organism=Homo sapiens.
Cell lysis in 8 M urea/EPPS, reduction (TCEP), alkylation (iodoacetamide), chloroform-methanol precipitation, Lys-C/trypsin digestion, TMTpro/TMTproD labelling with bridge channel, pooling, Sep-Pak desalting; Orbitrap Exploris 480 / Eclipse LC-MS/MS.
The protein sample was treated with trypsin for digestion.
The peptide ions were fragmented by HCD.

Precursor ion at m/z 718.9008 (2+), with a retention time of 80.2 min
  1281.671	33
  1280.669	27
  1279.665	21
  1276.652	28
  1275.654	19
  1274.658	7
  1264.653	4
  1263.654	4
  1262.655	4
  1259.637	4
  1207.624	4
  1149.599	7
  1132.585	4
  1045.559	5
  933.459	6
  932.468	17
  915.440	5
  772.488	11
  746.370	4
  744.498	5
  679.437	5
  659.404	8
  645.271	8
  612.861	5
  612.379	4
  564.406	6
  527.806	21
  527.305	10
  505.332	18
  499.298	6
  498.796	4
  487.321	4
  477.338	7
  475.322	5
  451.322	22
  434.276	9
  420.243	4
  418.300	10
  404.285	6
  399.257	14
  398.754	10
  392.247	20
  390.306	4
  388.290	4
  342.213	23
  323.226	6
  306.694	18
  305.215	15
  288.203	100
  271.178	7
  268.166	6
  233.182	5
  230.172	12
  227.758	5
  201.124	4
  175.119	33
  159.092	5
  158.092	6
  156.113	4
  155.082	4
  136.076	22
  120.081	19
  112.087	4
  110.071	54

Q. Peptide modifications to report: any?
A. Yes, it bears a TMTpro tag on the N-terminus.

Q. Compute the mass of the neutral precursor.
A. 1435.787 Da, calculated as (m/z − 1.00728) × 2.

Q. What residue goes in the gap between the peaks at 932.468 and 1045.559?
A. Peak-to-peak difference 113.091; matches leucine or isoleucine (L/I), residue mass 113.084.

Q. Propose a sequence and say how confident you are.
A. (+304.21)-SLPGLMMDLR
Probability correct: 0.99
Close rivals: none found

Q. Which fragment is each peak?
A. 112.087: R-NH3 immonium | 158.092: y1-NH3 | 175.119: y1 | 268.166: int(LPG) | 271.178: y2-NH3 | 288.203: y2 | 305.215: whole tag | 392.247: b1 | 477.338: a2 | 487.321: b2-H2O | 505.332: b2 | 645.271: int(PGLMMD) | 659.404: b4 | 744.498: a5 | 772.488: b5 | 915.440: y8-NH3 | 932.468: y8 | 1045.559: y9 | 1149.599: b8

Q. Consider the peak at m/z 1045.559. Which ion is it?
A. Ion: y9. m/z: 1045.559. Corresponds to the last 9 residues (LPGLMMDLR), charge 1+.